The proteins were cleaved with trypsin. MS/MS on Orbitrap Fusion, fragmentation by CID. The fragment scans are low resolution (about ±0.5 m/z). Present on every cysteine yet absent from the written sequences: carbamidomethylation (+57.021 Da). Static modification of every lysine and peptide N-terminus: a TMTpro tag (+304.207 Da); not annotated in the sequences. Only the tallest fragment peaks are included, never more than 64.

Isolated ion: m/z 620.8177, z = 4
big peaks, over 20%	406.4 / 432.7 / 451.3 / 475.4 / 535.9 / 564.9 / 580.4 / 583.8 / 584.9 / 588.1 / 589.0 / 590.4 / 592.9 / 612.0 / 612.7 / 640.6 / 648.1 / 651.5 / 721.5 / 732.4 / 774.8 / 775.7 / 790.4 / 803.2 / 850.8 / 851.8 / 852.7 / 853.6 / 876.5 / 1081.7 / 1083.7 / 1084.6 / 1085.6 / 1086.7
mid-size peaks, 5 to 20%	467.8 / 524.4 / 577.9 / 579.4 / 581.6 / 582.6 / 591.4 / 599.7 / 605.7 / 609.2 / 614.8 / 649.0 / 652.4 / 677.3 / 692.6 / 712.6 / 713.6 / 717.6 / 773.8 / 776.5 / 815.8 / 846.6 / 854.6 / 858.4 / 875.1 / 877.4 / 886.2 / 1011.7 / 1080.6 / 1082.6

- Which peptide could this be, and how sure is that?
  TPNDGSYEQHISHMQK (prob. 99%)

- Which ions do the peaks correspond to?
  406.4: b_1, 451.3: y_1, 535.9: y_10 3+, 579.4: y_2, 583.8: y_12 3+, 592.9: y_7 2+, 717.6: b_10 2+, 721.5: y_9 2+, 732.4: b_4, 773.8: b_11 2+, 803.2: y_10 2+, 846.6: y_11 2+, 858.4: b_6-H2O, 875.1: y_12 2+, 876.5: b_6, 877.4: b_6 isotope, 886.2: b_13 2+

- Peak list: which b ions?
  b1, b4, b6, b10, b11 and b13.